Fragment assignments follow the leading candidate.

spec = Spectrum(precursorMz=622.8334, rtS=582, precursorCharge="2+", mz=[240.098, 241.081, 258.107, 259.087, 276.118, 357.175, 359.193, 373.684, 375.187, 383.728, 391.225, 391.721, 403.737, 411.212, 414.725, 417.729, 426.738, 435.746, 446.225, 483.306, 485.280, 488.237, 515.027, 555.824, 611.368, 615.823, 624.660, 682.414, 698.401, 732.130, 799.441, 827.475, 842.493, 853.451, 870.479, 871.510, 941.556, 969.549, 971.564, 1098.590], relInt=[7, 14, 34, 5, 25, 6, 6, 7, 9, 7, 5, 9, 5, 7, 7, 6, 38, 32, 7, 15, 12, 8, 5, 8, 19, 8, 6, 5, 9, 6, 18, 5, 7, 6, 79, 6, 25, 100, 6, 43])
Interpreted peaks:
* 276.118 = y2+ +EQ
* 375.187 = y3+ +V
* 446.225 = y4+ +A
* 483.306 = b5+
* 611.368 = b6+ +Q
* 698.401 = b7+ +S
* 799.441 = b8+ +T
* 870.479 = b9+ +A
* 435.746 = b9++
* 969.549 = b10+ +V
* 485.280 = b10++
* 1098.590 = b11+ +E
* 258.107 = y2-H2O+
* 357.175 = y3-H2O+
* 391.225 = b8-H2O++
* 853.451 = b9-NH3+
* 426.738 = b9-H2O++
* 941.556 = a10+
* 359.193 = STAV internal
Candidate: AARALQSTAVEQ 99%
Formula: C51H89N17O19 | Calculated monoisotopic mass: 1243.6521 Da | Precursor mass error: +0.1 ppm | Matched intensity: 77% | Cleavages seen: 7 of 11 | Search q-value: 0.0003 | Protein match: Atypical kinase COQ8A, mitochondrial (Coq8a, Q60936) | Residues: 39-50 | Species: Mus musculus | Observed mass: 1243.652 Da

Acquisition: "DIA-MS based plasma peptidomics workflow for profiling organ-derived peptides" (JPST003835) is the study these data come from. Sampled organism(s): Mus musculus. Conditions of this sample: material: muscle; extract: endogenous peptide extract. There was no protease digestion in this experiment. Instrument | timsTOF HT.